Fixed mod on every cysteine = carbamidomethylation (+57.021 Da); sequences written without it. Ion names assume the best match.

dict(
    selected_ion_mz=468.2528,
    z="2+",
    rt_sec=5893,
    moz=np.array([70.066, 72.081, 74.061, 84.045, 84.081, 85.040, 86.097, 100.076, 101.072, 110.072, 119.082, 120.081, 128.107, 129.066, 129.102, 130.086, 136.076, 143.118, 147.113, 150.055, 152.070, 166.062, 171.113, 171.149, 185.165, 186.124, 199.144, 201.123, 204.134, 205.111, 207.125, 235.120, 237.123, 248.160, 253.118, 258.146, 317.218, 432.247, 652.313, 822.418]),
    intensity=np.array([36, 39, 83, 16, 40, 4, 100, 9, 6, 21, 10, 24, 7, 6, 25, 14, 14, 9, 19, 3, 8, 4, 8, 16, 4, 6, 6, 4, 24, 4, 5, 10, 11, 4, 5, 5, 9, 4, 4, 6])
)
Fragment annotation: 147.113 -> y1+ +K, 248.160 -> y2+ +T, 652.313 -> y5+ +SWM, 822.418 -> y7+ +GL, 171.113 -> b2+ +LG, 129.102 -> y1-H2O+, 130.086 -> y1-NH3+, 143.118 -> a2+, 258.146 -> int(GLS), 74.061 -> imm(T), 84.081 -> imm(K-NH3), 86.097 -> imm(L/I)
What it could be:
#1 LGLSWMTK, 0.99
PTMs: none
Chemical formula: C43H70N10O11S
Error: -3.8 ppm
Matched intensity: 50%
Bond coverage: 5 of 7
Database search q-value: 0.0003
Protein: inositol-3-phosphate synthase (ISYNA1, A0A674GQI4)
Residues: 81-88
Protein's organism: Taeniopygia guttata
Observed mass: 934.491 Da

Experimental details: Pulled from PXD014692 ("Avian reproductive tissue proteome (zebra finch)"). The sample was sourced from Taeniopygia guttata. Gonads dounced in RIPA buffer, 150 µg protein run on NuPAGE gel, 4 molecular-weight fractions per sample, in-gel trypsin digestion, StageTip desalting; EASY-nLC 1200 C18 215-min gradient, Q Exactive HF Top20 DDA, MaxQuant LFQ. Conditions of this sample: run type: fraction series; extract: RIPA buffer protein extract, SDS-PAGE in-gel tryptic digest. The proteins underwent trypsin digestion. Tandem mass spectra were obtained by HCD.